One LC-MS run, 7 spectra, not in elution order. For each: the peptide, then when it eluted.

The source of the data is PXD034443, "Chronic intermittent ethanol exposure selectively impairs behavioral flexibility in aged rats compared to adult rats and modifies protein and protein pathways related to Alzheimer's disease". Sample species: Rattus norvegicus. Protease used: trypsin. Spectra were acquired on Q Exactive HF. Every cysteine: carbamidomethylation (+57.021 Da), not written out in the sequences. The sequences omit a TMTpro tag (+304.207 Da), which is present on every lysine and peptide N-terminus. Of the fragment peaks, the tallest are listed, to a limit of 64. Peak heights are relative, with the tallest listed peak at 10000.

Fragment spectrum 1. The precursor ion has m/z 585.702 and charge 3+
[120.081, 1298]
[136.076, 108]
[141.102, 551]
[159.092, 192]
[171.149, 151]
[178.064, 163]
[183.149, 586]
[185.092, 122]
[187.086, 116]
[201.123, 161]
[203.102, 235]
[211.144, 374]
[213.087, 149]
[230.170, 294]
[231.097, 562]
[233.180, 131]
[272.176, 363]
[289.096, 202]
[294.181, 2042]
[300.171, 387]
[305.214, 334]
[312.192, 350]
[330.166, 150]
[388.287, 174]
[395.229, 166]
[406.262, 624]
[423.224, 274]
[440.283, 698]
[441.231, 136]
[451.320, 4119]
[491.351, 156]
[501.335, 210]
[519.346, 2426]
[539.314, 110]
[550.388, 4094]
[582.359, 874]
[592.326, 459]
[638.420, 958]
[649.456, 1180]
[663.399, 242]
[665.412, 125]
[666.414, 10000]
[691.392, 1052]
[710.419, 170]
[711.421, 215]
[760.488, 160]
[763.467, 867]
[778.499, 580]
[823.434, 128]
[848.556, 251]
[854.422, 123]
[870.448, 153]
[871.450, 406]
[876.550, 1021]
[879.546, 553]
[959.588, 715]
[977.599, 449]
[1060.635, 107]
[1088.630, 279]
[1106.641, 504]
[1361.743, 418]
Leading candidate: TLFPLTEVVK
Estimated confidence: 99%
Peak labels: 451.320: y1 +K | 550.388: y2 +V | 649.456: y3 +V | 778.499: y4 +E | 879.546: y5 +T | 406.262: b1 +T | 519.346: b2 +L | 666.414: b3 +F | 763.467: b4 +P | 876.550: b5 +L | 977.599: b6 +T | 1106.641: b7 +E | 760.488: y4-18 | 501.335: b2-18 | 959.588: b6-18 | 1088.630: b7-18 | 491.351: a2 | 638.420: a3 | 848.556: a5 | 183.149: int PL-28 | 203.102: int TE-28 | 211.144: int PL | 213.087: int TE-18 | 231.097: int TE | 294.181: int PLT-18 | 312.192: int PLT | 330.166: int TEV | 441.231: int PLTE | 120.081: imm F | 305.214: tag ion
RT (min): 90.7

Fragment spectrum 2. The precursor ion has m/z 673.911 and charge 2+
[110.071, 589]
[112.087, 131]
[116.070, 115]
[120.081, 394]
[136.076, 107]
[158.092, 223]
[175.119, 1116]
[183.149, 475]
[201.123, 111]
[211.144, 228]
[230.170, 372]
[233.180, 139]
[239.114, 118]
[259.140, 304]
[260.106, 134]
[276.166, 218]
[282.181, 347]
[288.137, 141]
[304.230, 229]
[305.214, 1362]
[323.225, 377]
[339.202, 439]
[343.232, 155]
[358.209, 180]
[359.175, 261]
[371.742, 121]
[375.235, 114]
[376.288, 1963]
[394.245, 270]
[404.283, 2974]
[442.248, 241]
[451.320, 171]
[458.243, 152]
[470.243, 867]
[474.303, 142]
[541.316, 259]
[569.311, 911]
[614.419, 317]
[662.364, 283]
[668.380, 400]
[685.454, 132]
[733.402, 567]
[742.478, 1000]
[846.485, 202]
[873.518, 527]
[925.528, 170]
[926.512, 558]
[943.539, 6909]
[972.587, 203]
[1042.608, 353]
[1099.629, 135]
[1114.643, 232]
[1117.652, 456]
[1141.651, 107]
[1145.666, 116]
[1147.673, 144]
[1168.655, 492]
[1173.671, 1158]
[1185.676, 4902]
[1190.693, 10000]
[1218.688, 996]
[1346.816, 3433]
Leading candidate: VPIAGMVVTR
Estimated confidence: 99%
Peak labels: 175.119: y1 +R | 276.166: y2 +T | 375.235: y3 +V | 474.303: y4 +V | 662.364: y6 +GM | 733.402: y7 +A | 846.485: y8 +I | 943.539: y9 +P | 404.283: b1 +V | 614.419: b3 +PI | 685.454: b4 +A | 742.478: b5 +G | 873.518: b6 +M | 972.587: b7 +V | 158.092: y1-17 | 259.140: y2-17 | 358.209: y3-17 | 925.528: y9-18 | 926.512: y9-17 | 376.288: a1 | 1346.816: precursor | 260.106: int AGM | 282.181: int PIA | 288.137: int GMV | 339.202: int PIAG | 359.175: int AGMV | 470.243: int PIAGM | 569.311: int PIAGMV | 112.087: imm R-17 | 305.214: tag ion
RT (min): 69.3

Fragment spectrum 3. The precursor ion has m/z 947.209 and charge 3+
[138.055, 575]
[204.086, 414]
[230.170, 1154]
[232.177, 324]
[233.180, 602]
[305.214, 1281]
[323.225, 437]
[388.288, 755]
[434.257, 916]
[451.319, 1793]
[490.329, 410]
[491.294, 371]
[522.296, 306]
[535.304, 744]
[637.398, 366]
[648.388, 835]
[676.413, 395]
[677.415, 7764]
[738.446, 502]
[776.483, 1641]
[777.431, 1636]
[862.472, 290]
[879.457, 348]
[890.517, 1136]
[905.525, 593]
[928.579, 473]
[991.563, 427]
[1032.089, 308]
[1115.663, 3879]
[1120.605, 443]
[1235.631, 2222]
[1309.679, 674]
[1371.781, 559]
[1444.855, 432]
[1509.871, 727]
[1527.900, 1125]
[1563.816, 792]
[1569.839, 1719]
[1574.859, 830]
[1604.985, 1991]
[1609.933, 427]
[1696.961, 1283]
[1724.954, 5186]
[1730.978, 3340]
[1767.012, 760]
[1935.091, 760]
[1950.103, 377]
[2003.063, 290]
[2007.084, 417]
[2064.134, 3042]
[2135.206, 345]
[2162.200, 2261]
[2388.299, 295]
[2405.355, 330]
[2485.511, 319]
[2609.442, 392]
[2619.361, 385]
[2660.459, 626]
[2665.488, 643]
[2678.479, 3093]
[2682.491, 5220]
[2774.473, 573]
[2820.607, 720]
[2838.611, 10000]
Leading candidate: ETIELTEDGKPLEVPEK
Estimated confidence: 99%
Peak labels: 451.319: y1 +K | 677.415: y3 +PE | 776.483: y4 +V | 905.525: y5 +E | 1115.663: y7 +PL | 1604.985: y9 +GK | 1950.103: y12 +TED | 1032.089: y13^2 +L | 434.257: b1 +E | 535.304: b2 +T | 648.388: b3 +I | 777.431: b4 +E | 890.517: b5 +L | 991.563: b6 +T | 1120.605: b7 +E | 1235.631: b8 +D | 1724.954: b10 +GK | 1935.091: b12 +PL | 2064.134: b13 +E | 1696.961: a10 | 490.329: int GK | 305.214: tag ion
RT (min): 70.3

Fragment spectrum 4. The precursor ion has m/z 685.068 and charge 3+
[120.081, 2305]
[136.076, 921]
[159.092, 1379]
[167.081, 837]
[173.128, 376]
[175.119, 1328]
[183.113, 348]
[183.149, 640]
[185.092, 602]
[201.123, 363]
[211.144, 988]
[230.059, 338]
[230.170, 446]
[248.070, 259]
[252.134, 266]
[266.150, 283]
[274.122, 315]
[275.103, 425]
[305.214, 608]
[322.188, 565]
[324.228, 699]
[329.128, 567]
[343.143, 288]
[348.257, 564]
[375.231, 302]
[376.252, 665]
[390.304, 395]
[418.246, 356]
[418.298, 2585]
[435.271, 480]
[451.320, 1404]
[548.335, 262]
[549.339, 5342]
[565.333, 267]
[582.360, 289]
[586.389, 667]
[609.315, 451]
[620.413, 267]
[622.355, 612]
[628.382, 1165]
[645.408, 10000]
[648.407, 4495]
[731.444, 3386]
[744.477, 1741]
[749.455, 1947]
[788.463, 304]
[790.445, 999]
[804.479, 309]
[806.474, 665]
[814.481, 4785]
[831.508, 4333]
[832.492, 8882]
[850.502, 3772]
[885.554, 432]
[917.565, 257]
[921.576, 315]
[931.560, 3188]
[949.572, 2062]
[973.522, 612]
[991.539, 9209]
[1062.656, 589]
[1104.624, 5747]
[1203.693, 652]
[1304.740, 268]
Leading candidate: IMVTTVICSVPLLFR
Estimated confidence: 99%
Peak labels: 175.119: y1 +R | 322.188: y2 +F | 435.271: y3 +L | 645.408: y5 +PL | 744.477: y6 +V | 831.508: y7 +S | 991.539: y8 +C | 1104.624: y9 +I | 1203.693: y10 +V | 1304.740: y11 +T | 418.298: b1 +I | 549.339: b2 +M | 648.407: b3 +V | 749.455: b4 +T | 850.502: b5 +T | 949.572: b6 +V | 1062.656: b7 +I | 418.246: y3-17 | 628.382: y5-17 | 814.481: y7-17 | 973.522: y8-18 | 731.444: b4-18 | 832.492: b5-18 | 931.560: b6-18 | 390.304: a1 | 620.413: a3 | 921.576: a6 | 173.128: int VT-28 | 183.113: int VT-18 | 183.149: int PL-28 | 201.123: int VT | 211.144: int PL | 230.059: int CS-18 | 248.070: int CS | 274.122: int IC | 324.228: int PLL | 120.081: imm F | 305.214: tag ion
RT (min): 105.5

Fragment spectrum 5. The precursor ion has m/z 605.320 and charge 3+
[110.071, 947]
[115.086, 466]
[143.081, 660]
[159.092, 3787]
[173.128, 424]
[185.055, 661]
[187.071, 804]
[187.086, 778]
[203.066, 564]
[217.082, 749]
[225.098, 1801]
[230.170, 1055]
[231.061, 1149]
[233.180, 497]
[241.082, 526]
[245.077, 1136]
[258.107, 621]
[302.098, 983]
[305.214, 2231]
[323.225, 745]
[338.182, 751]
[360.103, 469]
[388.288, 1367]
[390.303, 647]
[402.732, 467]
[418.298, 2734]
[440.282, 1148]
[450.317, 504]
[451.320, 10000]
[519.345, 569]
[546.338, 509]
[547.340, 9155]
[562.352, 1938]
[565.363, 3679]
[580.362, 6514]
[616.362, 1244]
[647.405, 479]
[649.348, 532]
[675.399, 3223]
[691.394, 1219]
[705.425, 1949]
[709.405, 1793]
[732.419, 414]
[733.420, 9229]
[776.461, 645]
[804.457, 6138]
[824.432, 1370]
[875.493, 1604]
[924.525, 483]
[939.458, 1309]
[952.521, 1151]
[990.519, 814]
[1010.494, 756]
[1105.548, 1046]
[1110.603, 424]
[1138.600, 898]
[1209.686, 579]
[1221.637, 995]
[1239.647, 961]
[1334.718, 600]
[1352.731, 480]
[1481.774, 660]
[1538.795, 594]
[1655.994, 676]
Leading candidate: LEWAADDEEK
Estimated confidence: 99%
Peak labels: 451.320: y1 +K | 580.362: y2 +E | 709.405: y3 +E | 824.432: y4 +D | 939.458: y5 +D | 1010.494: y6 +A | 418.298: b1 +L | 547.340: b2 +E | 733.420: b3 +W | 804.457: b4 +A | 875.493: b5 +A | 990.519: b6 +D | 1105.548: b7 +D | 562.352: y2-18 | 691.394: y3-18 | 390.303: a1 | 519.345: a2 | 705.425: a3 | 776.461: a4 | 115.086: int AA-28 | 143.081: int AA | 187.071: int AD | 203.066: int DD-28 | 217.082: int DE-28 | 231.061: int DD | 245.077: int DE | 258.107: int AAD | 302.098: int ADD | 360.103: int DDE | 159.092: imm W | 305.214: tag ion
RT (min): 64.9

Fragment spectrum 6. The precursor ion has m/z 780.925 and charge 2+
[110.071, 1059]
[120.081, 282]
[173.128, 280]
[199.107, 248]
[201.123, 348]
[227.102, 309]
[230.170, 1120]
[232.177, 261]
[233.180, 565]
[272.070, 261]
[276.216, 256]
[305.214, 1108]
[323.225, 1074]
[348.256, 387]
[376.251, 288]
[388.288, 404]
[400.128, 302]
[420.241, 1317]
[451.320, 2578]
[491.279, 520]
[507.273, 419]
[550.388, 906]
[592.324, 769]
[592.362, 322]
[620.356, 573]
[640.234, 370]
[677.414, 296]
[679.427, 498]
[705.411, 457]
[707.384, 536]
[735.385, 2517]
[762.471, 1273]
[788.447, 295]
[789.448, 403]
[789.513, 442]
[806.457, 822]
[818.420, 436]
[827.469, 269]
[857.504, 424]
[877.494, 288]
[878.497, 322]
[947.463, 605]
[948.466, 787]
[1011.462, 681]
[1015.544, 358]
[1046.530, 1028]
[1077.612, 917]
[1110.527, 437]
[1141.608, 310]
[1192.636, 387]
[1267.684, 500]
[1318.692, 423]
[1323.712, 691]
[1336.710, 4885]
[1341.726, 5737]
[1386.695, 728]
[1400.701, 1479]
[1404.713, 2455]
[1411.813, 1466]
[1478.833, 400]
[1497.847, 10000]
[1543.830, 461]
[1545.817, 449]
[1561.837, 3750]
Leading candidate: DSLDM(+15.99)EVK
Estimated confidence: 99%
Peak labels: 451.320: y1 +K | 550.388: y2 +V | 679.427: y3 +E | 1141.608: y7 | 420.241: b1 +D | 507.273: b2 +S | 620.356: b3 +L | 735.385: b4 +D | 1011.462: b6 +M(+15.99)E | 1110.527: b7 +V | 762.471: y4-64 | 877.494: y5-64 | 1077.612: y7-64 | 818.420: b5-64 | 947.463: b6-64 | 1046.530: b7-64 | 592.362: a3 | 707.384: a4 | 305.214: tag ion | 878.497: y5-64 13C
RT (min): 58.3

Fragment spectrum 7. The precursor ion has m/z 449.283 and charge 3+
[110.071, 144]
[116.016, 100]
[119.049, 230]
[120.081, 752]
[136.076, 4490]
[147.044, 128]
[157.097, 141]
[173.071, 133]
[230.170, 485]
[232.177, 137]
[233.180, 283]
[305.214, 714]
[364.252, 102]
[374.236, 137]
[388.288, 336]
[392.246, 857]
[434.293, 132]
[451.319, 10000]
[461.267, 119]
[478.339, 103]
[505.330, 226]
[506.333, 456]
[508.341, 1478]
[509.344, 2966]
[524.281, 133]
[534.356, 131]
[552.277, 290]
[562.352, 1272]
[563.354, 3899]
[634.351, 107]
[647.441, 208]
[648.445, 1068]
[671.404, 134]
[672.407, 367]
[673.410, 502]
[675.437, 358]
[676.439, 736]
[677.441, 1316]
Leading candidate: SLGLYGK
Estimated confidence: 99%
Peak labels: 451.319: y1 +K | 508.341: y2 +G | 671.404: y3 +Y | 392.246: b1 +S | 505.330: b2 +L | 562.352: b3 +G | 675.437: b4 +L | 434.293: y1-17 | 364.252: a1 | 534.356: a3 | 647.441: a4 | 136.076: imm Y | 305.214: tag ion
RT (min): 58.5